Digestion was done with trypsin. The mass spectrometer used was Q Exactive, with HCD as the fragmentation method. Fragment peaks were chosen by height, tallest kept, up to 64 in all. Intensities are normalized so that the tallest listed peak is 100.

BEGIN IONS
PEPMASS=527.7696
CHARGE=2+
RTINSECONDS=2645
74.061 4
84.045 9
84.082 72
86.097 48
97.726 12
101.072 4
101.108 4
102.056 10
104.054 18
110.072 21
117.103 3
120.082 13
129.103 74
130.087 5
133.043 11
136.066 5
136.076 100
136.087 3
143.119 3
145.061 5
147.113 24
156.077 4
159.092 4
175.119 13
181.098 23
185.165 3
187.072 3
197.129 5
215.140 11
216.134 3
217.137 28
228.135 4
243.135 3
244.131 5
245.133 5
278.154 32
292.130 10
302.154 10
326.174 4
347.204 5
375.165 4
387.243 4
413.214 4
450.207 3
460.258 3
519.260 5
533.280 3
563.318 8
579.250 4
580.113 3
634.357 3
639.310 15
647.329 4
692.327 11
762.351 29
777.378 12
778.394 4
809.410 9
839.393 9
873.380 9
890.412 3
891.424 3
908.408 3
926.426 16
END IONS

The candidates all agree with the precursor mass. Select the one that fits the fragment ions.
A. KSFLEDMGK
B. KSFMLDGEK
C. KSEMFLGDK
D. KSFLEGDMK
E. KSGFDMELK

Candidate D: KSFLEGDMK. Count the b and y ions that match: 8 for A, 6 for B, 5 for C, 10 for D and 5 for E.

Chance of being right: 99%
Labelled peaks:
129.103,y1-H2O
84.082,Imm-K-NH3
86.097,Imm-L/I
278.154,y2
147.113,y1
104.054,Imm-M
926.426,y8
120.082,Imm-F
777.378,b7
692.327,y6
102.056,Imm-E
84.045,Imm-E-H2O
839.393,y7
130.087,y1-NH3
519.260,parent-NH3(2+)
579.250,y5
101.108,a1
375.165,y3-H2O
450.207,y4
908.408,b8
890.412,b8-H2O
216.134,b2